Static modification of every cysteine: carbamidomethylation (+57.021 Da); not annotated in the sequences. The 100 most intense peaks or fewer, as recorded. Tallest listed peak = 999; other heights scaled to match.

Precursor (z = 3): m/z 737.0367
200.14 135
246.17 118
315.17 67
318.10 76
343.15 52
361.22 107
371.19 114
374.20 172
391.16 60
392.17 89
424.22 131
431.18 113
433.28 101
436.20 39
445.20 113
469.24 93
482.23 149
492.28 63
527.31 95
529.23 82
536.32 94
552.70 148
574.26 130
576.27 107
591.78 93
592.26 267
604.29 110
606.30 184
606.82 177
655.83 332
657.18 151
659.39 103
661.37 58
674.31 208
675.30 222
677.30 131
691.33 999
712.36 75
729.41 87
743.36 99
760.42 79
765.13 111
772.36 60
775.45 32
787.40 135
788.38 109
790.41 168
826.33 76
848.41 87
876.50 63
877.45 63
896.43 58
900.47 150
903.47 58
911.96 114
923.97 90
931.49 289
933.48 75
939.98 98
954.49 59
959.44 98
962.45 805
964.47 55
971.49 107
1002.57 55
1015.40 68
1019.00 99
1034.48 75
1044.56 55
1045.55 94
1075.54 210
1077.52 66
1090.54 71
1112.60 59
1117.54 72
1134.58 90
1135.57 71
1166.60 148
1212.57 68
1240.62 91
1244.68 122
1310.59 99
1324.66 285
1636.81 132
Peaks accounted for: 436.20 [y3 +TCR]; 674.31 [y5 +TH]; 787.40 [y6 +L]; 900.47 [y7 +L]; 971.49 [y8 +A]; 1134.58 [y9 +Y]; 445.20 [b4]; 592.26 [b5 +F]; 691.33 [b6 +V]; 790.41 [b7 +V]; 424.22 [b8++ +G]; 962.45 [b9 +D]; 1075.54 [b10 +L]; 954.49 [y8-NH3]; 1117.54 [y9-NH3]; 574.26 [b5-H2O]; 371.19 [VVGD internal]
Likeliest peptide: RCAGFVVGDLYALLTHTCR (secure)
Chemical formula: C96H153N29O27S2
Theoretical neutral mass: 2208.0932 Da
Explained intensity: 35%
Protein match: Peroxisomal ATPase PEX6 (Pex6, Q99LC9)
Position in protein: 627-645
Taxon: Mus musculus
Residues the ladder does not order: R1-G4, T15-H16, T17-R19

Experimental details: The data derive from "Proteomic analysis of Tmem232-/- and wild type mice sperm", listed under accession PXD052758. The sample was prepared from Mus musculus. Conditions of this sample: material: sperm from caudal epididymis; time: 8 weeks old; multiplexed genotypes: Tmem232 knockout and wild type. Digestion enzyme: trypsin. The instrument used was timsTOF Pro. The software merged each recognised isotope cluster into one peak at charge 1.